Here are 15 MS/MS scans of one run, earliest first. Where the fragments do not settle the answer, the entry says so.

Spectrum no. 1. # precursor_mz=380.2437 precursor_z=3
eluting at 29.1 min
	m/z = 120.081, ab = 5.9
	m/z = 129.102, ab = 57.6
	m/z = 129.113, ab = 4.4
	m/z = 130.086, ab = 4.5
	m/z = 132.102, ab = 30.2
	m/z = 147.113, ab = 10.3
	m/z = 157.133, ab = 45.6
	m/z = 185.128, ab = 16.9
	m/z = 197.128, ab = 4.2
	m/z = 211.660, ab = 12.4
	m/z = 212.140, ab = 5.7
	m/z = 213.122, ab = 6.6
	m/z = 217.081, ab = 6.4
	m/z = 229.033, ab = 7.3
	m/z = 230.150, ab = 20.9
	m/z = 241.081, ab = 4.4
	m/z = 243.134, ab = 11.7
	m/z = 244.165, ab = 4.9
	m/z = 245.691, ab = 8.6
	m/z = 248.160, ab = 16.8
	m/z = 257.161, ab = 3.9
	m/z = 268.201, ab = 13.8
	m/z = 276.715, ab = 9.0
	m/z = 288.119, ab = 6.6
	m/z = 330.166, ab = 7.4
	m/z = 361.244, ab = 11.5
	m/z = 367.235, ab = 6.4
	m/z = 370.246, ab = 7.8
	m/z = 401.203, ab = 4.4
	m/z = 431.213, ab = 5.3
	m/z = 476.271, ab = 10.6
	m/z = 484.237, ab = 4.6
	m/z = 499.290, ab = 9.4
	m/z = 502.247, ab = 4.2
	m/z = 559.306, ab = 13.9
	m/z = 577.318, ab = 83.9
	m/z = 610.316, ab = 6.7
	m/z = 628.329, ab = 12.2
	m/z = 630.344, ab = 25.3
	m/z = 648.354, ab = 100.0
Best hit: KKPILDVTKP
ID confidence: good
Matched peaks:
b2++	129.102
y2	244.165
y5	559.306

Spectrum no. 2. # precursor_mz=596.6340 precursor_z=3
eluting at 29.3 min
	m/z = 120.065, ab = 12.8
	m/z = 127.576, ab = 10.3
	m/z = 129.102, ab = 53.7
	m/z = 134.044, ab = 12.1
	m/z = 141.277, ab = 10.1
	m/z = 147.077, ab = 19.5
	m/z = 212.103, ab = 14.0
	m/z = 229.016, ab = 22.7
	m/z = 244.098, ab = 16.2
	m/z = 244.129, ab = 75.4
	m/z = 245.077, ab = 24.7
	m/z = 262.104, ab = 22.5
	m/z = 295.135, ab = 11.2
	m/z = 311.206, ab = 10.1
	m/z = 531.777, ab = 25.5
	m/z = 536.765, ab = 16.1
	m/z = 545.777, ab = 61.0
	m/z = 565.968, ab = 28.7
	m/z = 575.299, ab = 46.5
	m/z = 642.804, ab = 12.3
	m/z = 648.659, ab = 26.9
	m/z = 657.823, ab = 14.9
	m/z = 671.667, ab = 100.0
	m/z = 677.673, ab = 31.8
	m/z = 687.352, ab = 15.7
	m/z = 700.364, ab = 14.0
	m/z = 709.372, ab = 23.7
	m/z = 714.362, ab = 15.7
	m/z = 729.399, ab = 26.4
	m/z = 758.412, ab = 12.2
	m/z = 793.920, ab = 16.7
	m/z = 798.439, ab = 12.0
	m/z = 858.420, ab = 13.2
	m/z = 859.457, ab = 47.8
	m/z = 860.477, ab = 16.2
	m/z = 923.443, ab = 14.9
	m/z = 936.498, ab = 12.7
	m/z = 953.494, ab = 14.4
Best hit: KDSQSPNTATQRIVQD
ID confidence: good
Matched peaks:
y1	134.044
b2	244.129
y2-NH3	245.077
y2	262.104
b12++	657.823
b13++	714.362
y6	758.412
y7	859.457

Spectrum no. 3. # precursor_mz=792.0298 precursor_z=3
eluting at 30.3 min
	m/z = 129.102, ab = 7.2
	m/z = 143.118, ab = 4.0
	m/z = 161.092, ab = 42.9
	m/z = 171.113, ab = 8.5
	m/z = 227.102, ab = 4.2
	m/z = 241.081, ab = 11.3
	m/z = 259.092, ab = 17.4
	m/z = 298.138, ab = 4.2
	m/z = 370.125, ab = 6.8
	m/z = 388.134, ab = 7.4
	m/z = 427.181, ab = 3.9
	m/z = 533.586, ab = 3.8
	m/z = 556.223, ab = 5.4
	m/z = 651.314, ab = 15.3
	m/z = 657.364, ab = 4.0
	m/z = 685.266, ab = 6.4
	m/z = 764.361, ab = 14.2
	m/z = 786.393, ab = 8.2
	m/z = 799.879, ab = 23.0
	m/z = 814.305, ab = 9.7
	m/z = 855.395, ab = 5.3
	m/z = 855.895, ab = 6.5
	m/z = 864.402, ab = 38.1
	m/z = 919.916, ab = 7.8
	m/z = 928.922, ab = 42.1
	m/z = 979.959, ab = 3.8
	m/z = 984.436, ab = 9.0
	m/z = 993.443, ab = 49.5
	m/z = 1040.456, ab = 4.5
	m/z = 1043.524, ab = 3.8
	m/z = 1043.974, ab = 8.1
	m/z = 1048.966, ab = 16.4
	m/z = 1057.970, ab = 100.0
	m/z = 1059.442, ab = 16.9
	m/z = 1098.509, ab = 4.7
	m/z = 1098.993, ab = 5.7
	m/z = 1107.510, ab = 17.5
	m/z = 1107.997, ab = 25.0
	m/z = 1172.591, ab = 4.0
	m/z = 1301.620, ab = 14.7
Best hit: KKEAAEEKEEEPEAEEEEVAA
ID confidence: firm
Matched peaks:
b2++	129.102
internal-VA-CO	143.118
y2	161.092
internal-VA	171.113
internal-EP	227.102
internal-EE-H2O	241.081
internal-EE	259.092
internal-PEA	298.138
internal-EEE-H2O	370.125
internal-EEE	388.134
internal-EPEA	427.181
internal-PEAEE	556.223
b11++	651.314
internal-PEAEEE	685.266
b13++	764.361
b7	786.393
b14++	799.879
b15-H2O++	855.395
b15-NH3++	855.895
b15++	864.402
b16-H2O++	919.916
b16++	928.922
b17-H2O++	984.436
b17++	993.443
b18-H2O++	1048.966
b18++	1057.970
y19++	1059.442
b19-NH3++	1098.993
b19++	1107.510
b11	1301.620

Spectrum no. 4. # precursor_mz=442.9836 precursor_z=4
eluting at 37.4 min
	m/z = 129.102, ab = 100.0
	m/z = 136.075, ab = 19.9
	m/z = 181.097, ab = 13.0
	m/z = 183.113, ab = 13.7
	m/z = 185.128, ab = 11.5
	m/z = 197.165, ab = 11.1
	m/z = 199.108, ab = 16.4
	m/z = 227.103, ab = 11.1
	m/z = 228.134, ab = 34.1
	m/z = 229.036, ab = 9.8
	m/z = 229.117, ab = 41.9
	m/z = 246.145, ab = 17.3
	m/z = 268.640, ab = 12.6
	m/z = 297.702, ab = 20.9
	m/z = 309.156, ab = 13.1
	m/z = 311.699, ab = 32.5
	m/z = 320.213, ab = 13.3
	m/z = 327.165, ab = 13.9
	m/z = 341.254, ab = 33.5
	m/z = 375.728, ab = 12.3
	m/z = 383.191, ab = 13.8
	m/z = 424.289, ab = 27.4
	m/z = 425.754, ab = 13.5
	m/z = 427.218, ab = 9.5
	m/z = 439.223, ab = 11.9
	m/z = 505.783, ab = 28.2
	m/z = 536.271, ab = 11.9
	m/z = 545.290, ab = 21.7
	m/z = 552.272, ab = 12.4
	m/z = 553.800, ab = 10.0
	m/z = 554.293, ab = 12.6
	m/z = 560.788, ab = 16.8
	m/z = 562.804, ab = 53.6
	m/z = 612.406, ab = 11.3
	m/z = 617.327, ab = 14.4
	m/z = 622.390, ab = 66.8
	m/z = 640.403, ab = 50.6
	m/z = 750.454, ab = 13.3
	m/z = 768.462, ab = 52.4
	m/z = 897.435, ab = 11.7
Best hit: KDPNHFRPAGLPEKY
ID confidence: tentative
Matched peaks:
immonium Y	136.075
b2-NH3	227.103
y4++	268.640
y3	439.223
y4	536.271
b10-NH3++	552.272
b10++	560.788
b11++	617.327

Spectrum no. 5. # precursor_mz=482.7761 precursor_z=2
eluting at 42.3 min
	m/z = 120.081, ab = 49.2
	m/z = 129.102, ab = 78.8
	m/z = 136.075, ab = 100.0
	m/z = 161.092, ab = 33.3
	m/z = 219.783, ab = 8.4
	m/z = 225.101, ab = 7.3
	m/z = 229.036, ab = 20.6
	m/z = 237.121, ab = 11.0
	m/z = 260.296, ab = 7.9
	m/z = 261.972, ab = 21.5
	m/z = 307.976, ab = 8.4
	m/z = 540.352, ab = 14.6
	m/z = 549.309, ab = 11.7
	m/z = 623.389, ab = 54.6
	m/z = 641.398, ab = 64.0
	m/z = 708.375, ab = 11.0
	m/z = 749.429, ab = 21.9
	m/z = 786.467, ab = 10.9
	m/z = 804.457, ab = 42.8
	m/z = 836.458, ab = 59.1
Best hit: KALAGVTYAA
ID confidence: good
Matched peaks:
immonium Y	136.075
y2	161.092
b6	540.352
b7-H2O	623.389
b7	641.398
b8	804.457
y9	836.458

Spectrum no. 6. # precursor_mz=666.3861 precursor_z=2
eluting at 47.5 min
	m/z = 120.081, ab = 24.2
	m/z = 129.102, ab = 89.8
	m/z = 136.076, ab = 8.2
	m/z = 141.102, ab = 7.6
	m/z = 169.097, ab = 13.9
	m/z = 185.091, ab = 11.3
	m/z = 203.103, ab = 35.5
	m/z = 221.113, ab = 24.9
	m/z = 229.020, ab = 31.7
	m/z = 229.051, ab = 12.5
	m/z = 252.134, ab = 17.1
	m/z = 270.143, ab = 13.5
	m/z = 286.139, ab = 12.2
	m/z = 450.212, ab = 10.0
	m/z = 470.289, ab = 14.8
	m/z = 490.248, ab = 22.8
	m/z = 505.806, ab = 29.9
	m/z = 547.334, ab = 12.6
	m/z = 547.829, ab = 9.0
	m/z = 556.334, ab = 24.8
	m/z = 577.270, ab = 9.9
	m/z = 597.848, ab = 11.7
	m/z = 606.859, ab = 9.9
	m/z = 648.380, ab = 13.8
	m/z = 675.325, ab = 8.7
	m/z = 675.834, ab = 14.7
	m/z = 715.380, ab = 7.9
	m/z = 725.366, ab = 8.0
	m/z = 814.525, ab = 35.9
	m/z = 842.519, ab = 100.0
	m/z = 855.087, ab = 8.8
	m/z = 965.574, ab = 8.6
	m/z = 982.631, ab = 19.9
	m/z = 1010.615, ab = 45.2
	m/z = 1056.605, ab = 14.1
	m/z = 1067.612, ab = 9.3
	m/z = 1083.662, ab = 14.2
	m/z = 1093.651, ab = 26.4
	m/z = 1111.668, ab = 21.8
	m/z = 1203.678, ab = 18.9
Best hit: KFSRPLLPATTT
ID confidence: firm
Matched peaks:
immonium F	120.081
internal-PA-CO	141.102
internal-PA	169.097
y2-H2O	203.103
y2	221.113
internal-PAT-H2O	252.134
internal-PAT	270.143
b8++	470.289
y5	490.248
b9++	505.806
b10-H2O++	547.334
b10-NH3++	547.829
b10++	556.334
b11-H2O++	597.848
b11++	606.859
a7	814.525
b7	842.519
b9	1010.615
y10	1056.605
a10	1083.662
b10-H2O	1093.651
b10	1111.668
y11	1203.678

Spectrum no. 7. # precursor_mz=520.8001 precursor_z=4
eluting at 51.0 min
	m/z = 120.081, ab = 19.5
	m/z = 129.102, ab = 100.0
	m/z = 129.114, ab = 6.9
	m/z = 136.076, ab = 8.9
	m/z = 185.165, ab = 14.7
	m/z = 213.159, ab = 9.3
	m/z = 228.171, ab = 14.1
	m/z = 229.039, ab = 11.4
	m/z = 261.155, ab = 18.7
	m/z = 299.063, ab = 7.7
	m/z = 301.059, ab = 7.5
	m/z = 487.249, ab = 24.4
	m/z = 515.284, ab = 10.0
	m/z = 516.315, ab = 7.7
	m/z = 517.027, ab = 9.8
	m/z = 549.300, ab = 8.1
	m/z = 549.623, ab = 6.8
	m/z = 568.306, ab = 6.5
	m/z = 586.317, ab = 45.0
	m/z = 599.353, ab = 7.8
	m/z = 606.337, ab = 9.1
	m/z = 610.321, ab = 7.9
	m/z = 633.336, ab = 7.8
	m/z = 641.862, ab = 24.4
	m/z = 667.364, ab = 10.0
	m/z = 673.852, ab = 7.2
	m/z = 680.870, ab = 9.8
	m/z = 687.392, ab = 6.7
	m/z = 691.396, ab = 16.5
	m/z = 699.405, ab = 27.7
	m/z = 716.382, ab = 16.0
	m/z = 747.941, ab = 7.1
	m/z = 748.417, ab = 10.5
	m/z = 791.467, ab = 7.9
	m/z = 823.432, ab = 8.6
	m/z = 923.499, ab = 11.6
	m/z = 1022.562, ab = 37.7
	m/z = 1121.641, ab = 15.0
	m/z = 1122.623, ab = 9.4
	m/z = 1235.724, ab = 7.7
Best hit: KAESAVIVANPREEIIVKN
ID confidence: good
Matched peaks:
immonium R	129.114
y2	261.155
b5	487.249
b6-H2O	568.306
b6	586.317
y10++	606.337
y11-NH3++	633.336
y11++	641.862
y12++	691.396
b7	699.405
y13++	747.941

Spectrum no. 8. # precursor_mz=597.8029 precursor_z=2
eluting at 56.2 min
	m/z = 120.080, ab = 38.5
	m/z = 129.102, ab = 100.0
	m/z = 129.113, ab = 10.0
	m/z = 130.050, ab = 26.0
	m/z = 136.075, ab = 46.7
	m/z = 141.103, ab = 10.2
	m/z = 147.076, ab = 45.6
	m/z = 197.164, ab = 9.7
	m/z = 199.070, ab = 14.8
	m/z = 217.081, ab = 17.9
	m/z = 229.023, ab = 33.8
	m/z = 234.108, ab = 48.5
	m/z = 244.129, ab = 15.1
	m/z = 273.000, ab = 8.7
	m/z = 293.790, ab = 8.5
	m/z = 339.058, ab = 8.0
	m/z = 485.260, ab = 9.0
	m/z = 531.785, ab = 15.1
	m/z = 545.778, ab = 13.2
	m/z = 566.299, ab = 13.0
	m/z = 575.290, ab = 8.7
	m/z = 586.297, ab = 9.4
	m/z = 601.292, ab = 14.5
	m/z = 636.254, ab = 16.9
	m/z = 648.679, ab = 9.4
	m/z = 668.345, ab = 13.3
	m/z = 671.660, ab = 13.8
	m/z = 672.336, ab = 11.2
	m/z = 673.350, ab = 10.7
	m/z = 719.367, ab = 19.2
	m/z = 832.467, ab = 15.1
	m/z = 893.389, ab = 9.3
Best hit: KELNSFLESQ
ID confidence: good
Matched peaks:
immonium F	120.080
y1-NH3	130.050
y1	147.076
y2-NH3	217.081
y2	234.108
b6	719.367
b7	832.467

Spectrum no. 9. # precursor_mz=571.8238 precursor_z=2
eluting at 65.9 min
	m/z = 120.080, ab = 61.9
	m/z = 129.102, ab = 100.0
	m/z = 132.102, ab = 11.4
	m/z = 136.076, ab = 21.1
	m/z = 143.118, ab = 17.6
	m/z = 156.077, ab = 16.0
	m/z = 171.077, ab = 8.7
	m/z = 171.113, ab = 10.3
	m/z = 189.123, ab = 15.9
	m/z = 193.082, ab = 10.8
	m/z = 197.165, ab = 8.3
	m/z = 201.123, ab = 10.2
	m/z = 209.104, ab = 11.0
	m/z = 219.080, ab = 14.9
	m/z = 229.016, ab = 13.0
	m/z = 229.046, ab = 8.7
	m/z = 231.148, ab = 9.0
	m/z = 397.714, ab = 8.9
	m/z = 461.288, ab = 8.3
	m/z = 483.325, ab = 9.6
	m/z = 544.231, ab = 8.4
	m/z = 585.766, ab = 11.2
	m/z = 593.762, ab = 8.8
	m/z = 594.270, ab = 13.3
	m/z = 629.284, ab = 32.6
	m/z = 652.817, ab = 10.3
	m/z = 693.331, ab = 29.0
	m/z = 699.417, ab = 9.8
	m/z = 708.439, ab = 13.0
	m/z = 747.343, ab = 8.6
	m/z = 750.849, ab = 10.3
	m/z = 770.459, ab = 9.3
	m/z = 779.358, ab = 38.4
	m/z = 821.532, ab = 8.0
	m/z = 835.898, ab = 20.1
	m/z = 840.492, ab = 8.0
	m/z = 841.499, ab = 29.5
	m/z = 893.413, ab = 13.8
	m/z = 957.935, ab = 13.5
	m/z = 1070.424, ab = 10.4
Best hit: KLQLPAGLESS
ID confidence: good
Matched peaks:
y2	193.082
b4	483.325
b7	708.439
b8	821.532

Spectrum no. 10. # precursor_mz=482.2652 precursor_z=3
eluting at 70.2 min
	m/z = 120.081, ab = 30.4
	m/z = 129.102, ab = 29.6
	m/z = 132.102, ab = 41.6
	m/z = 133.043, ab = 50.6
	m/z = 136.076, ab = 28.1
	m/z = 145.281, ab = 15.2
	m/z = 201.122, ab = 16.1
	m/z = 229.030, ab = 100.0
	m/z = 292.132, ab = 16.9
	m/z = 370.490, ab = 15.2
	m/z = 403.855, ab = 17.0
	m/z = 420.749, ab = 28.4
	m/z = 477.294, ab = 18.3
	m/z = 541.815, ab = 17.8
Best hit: KKLNGLADLEAC[Carbamidomethyl]I
ID confidence: firm
Matched peaks:
b2++	129.102
y1	132.102
immonium C(cam)	133.043
y2	292.132
b8++	420.749
b9++	477.294
b10++	541.815

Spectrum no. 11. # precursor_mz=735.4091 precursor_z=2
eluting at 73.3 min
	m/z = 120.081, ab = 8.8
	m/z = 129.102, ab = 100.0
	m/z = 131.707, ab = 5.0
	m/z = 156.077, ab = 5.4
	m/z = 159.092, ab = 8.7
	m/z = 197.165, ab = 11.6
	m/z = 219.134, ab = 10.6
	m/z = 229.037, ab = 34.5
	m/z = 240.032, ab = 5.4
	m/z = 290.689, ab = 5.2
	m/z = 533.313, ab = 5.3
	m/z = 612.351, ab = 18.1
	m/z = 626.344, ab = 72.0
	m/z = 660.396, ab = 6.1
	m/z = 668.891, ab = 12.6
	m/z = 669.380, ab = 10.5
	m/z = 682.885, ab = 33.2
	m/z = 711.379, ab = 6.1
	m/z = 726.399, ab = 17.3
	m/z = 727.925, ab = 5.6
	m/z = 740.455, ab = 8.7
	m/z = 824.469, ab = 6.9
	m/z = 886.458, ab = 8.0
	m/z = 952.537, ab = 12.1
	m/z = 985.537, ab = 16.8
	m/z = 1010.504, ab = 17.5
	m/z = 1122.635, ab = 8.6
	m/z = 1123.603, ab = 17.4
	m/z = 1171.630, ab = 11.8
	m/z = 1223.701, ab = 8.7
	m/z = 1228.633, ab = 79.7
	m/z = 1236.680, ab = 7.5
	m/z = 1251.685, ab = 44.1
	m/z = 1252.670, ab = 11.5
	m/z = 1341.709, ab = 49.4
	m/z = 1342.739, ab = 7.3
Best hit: KLGWVRPDLGELS
ID confidence: firm
Matched peaks:
immonium W	159.092
y2	219.134
b9++	533.313
b11++	626.344
b12++	682.885
parent-H2O++	726.399
b6	740.455
y8	886.458
b8	952.537
y9	985.537
b10	1122.635
y11	1228.633
b11	1251.685
y12	1341.709

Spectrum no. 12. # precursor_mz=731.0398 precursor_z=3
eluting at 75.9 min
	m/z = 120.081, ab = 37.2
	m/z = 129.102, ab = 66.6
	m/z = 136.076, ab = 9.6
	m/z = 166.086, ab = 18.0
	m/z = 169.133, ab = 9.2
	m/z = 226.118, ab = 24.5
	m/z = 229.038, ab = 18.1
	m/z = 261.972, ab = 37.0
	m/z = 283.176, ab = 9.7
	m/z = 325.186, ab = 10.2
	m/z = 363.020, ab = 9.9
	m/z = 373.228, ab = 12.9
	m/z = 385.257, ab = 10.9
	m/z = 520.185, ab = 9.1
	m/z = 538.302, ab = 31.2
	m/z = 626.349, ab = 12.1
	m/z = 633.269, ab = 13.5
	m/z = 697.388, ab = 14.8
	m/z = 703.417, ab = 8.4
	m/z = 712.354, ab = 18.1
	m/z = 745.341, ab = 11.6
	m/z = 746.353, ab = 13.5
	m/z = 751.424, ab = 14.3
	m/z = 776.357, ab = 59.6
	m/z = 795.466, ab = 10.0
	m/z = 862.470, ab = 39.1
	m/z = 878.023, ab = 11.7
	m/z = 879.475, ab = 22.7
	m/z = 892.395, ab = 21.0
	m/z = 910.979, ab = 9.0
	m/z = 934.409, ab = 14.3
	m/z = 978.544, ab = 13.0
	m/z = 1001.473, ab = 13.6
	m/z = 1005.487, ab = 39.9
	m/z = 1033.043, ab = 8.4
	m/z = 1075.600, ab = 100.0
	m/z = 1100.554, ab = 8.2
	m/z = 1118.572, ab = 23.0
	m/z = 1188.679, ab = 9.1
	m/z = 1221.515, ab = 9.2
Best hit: KM[Oxidation]ADSGGLPQVTQPGKLTEAF
ID confidence: good
Matched peaks:
immonium F	120.081
y1	166.086
b3-CH4SO	283.176
internal-PQV	325.186
internal-PGKLTE	626.349
b8	776.357
y8	862.470
b10	1001.473
b11	1100.554
Likely co-fragmented peptide: KMIPC[Carbamidomethyl]DFLIPVQTQHPIR, 3+, precursor 731.73. Ions: b3 373.228, y3 385.257, b6 745.341, y6 751.424, y7 879.475, y8 978.544, b8 1005.487, y9 1075.600, b9 1118.572, y10 1188.679

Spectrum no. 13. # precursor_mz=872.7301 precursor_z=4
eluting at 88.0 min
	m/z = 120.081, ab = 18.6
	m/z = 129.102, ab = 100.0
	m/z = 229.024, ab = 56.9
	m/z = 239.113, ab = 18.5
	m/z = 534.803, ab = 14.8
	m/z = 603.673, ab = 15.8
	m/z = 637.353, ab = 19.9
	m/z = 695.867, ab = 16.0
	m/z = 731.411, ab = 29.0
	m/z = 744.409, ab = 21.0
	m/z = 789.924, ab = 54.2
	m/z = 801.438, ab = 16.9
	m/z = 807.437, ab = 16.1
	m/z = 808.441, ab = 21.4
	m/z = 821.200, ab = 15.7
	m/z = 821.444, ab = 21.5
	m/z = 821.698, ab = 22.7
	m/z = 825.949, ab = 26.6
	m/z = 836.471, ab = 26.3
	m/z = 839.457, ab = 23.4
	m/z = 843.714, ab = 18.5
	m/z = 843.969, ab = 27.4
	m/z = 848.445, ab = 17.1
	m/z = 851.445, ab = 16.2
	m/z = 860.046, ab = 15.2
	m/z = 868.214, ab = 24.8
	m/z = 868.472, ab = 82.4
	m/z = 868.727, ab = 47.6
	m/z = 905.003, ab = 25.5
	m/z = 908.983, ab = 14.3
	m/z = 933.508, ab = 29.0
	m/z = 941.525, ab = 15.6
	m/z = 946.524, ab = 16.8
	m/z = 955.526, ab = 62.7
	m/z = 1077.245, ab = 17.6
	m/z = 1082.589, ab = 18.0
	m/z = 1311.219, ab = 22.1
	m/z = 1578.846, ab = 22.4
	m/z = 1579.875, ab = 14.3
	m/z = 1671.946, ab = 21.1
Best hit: KNSPLVSRLTLYDIAHTPGVAADLSHIETKAAV
ID confidence: good
Matched peaks:
internal-HT	239.113
y10++	534.803
b16+++	603.673
b17+++	637.353
b13++	744.409
y16++	789.924
b23+++	807.437
b15++	836.471
y8-NH3	851.445
parent-H2O++++	868.214
y8	868.472
b16++	905.003
y18++	908.983
b17-H2O++	946.524
y9	955.526
y31+++	1082.589
y16	1578.846
y30++	1579.875
b15	1671.946

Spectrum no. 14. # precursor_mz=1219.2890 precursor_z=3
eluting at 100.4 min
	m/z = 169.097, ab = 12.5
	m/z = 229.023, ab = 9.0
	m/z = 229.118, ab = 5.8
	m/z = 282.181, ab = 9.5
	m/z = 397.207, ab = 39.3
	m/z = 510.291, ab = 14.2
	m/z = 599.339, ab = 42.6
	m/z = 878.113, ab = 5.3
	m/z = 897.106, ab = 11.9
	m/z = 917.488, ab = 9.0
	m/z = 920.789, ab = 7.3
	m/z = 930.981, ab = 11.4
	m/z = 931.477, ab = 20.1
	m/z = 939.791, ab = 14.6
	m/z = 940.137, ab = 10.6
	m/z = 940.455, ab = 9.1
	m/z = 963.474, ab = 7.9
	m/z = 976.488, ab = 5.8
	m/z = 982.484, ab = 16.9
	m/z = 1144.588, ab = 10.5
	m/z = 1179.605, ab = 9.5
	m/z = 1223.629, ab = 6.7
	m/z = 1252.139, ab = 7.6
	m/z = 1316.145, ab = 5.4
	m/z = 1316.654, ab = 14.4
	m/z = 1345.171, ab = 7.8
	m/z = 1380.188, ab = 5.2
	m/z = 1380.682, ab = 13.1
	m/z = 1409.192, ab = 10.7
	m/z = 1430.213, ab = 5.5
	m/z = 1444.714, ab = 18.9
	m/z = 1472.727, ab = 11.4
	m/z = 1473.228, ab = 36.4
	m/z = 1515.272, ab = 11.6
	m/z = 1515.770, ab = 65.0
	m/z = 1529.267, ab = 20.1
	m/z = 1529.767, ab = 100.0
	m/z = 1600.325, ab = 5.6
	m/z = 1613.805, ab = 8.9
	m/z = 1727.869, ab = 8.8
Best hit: [Acetyl]-GTPGEGLGRC[Carbamidomethyl]SHALIRGVPESLASGEGAGAGLPALDLA
ID confidence: tentative
Matched peaks:
y6	599.339
b18++	930.981
b18++ M+1	931.477
b23++	1179.605
b26++	1316.145
b26++ M+1	1316.654
b28++	1380.188
b28++ M+1	1380.682
b31++	1472.727
b31++ M+1	1473.228
b32++	1529.267

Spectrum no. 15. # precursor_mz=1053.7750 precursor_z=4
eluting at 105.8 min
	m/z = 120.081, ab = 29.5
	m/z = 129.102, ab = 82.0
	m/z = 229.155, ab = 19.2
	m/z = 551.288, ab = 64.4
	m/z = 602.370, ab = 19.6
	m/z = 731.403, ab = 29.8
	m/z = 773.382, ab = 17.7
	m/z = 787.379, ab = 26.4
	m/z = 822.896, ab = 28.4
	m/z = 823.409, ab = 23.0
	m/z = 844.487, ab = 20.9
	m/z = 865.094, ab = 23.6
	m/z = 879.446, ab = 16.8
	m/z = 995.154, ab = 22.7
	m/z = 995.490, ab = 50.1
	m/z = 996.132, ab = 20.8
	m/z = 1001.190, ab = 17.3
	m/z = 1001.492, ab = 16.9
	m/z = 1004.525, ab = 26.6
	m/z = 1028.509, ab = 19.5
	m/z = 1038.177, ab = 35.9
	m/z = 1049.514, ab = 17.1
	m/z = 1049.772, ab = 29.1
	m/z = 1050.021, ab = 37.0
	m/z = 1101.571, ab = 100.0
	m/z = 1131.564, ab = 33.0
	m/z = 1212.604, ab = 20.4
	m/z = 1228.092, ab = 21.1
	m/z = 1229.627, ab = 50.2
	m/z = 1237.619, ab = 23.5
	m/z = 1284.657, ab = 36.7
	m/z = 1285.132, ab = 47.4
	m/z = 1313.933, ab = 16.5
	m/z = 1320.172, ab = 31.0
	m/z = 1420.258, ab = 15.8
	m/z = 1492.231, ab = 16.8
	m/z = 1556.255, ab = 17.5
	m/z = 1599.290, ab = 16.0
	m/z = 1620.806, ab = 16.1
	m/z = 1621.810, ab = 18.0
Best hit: KFDLGQDVIDFTGHALALYRTDDYLDQPC[Carbamidomethyl]LETVNRI
ID confidence: good
Matched peaks:
immonium F	120.081
y9++	551.288
y5	602.370
y6	731.403
b14++	787.379
b15++	822.896
y7	844.487
b16++	879.446
b26+++	995.154
b26+++ M+1	995.490
y8	1004.525
parent-NH3++++	1049.514
parent-NH3++++ M+1	1049.772
parent-NH3++++ M+2	1050.021
y9	1101.571
b10	1131.564
y10-NH3	1212.604
y20++	1228.092
y10	1229.627
y21++	1284.657
y22++	1320.172
b26++	1492.231
b27++	1556.255
y13	1620.806
y13 M+1	1621.810

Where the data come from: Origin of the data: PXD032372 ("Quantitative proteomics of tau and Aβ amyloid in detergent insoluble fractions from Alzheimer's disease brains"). Organism of origin: Homo sapiens. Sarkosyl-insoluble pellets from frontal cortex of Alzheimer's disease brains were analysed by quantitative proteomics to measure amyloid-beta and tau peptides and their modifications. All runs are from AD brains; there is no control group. The sample: material: frontal cortex; clinical group: Alzheimer's disease. Protein cleavage by Lys-N. MS2 spectra: HCD, acquired on Orbitrap Eclipse.